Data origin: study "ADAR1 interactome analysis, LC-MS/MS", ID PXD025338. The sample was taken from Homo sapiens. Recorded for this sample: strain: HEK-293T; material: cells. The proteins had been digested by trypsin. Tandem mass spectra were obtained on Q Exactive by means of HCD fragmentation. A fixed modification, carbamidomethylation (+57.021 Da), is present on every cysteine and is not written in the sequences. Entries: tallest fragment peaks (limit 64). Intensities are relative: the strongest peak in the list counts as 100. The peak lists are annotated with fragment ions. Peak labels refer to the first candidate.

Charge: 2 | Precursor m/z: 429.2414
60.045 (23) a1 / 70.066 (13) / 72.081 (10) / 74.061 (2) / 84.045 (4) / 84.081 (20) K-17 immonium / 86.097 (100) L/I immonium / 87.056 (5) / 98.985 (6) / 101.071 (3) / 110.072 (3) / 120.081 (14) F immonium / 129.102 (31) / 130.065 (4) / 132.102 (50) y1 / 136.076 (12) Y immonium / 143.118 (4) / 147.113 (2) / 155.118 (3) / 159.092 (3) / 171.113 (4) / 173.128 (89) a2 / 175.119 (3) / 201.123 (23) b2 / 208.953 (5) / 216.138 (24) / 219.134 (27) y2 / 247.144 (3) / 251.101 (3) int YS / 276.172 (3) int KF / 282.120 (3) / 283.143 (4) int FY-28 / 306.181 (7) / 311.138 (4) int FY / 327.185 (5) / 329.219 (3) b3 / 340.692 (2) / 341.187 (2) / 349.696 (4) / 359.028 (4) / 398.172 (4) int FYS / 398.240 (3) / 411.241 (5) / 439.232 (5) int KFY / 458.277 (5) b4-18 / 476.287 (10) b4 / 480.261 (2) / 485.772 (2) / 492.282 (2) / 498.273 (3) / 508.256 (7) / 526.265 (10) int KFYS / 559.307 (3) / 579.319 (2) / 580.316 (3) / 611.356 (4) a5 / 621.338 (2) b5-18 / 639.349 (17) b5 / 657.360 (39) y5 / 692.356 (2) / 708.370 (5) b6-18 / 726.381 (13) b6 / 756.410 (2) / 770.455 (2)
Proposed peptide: SLKFYSL
Posterior probability: 99%
Other possibilities: -
Modified residues: none; Molecular formula: C42H64N8O11; Mass error: -1.4 ppm; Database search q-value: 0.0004; Stretches of unproven order: S1-L2